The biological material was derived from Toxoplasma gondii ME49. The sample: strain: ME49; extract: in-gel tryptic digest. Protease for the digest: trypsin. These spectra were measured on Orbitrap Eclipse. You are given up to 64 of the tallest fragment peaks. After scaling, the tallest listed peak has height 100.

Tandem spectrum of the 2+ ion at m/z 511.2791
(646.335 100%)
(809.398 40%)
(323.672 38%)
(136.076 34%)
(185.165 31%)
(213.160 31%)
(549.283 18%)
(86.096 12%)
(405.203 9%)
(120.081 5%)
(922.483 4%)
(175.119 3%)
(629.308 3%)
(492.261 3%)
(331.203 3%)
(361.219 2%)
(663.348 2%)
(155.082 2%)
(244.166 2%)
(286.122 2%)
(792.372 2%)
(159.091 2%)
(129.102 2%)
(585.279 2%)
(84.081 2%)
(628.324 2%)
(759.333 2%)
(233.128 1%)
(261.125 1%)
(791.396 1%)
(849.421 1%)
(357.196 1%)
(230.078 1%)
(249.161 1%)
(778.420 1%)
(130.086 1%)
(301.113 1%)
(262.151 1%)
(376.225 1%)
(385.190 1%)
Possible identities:
1. VLYPGMVSR (confidence 0.99)
Modifications: none; Formula: C46H76N12O12S; Theoretical neutral mass: 1020.5426 Da; Precursor mass error: +1.0 ppm; Cleavages seen: 8 of 8; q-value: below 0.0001; From protein: 3-ketoacyl-CoA reductase, putative (TGME49_271888, S8F1P4); Organism: Toxoplasma gondii; Order taken from the database: none
Marked peaks:
646.335 y6
809.398 y7
323.672 y6++
136.076 Imm-Y
185.165 a2
213.160 b2
549.283 y5
86.096 Imm-L/I
405.203 y7++
922.483 y8
175.119 y1
629.308 y6-NH3
492.261 y4
361.219 y3
155.082 internal-PG
286.122 internal-PGM
792.372 y7-NH3
628.324 y6-H2O
233.128 internal-YP-CO
261.125 internal-YP
791.396 y7-H2O
262.151 y2
376.225 b3
385.190 internal-PGMV